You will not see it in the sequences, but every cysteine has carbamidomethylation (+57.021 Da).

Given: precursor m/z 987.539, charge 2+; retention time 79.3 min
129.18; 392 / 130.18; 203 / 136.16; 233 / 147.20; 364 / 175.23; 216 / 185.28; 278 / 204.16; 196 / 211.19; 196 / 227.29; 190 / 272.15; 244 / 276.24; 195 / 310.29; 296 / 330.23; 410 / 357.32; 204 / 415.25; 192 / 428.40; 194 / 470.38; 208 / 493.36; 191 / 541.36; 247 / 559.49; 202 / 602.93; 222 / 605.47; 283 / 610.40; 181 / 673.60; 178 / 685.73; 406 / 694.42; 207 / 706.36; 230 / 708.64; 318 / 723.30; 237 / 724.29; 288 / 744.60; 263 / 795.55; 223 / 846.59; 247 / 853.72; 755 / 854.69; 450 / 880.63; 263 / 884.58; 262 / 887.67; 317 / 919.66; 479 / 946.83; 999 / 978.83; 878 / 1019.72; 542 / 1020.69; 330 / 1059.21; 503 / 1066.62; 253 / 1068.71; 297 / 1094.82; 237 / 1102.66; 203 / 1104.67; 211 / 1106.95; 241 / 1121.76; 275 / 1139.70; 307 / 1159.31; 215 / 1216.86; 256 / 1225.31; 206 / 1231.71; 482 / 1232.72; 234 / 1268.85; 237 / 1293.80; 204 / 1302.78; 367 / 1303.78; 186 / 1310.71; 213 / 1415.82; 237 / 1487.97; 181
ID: TTTALAIAHQLFGPELYK (confidence 0.90)
PTMs: none; Chemical formula: C92H144N22O26; Bond coverage: 8 of 17; Precursor neutral mass: 1973.063 Da
Peak labels: 147.20 y1 | 310.29 y2 | 706.36 y6 | 853.72 y7 | 1094.82 y9 | 1231.71 y10 | 1302.78 y11 | 1415.82 y12 | 708.64 y12 2+ | 559.49 b6 | 880.63 b9 | 1121.76 b11 | 1268.85 b12 | 129.18 y1-H2O | 185.28 b2-H2O | 357.32 b4-H2O | 470.38 b5-H2O | 541.36 b6-H2O | 1104.67 b11-NH3 | 175.23 a2 | 276.24 a3 | 978.83 parent-H2O 2+ | 136.16 immonium Y | 854.69 y7 isotope | 1232.72 y10 isotope | 1303.78 y11 isotope

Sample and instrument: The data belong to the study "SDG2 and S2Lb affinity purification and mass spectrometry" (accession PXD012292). Species of origin: Arabidopsis thaliana. Experimental condition: material: seedlings; time: 10 days old. Proteolysis: trypsin. Instrument of acquisition: Orbitrap Fusion. MS2 resolution: low (0.5 m/z tolerance).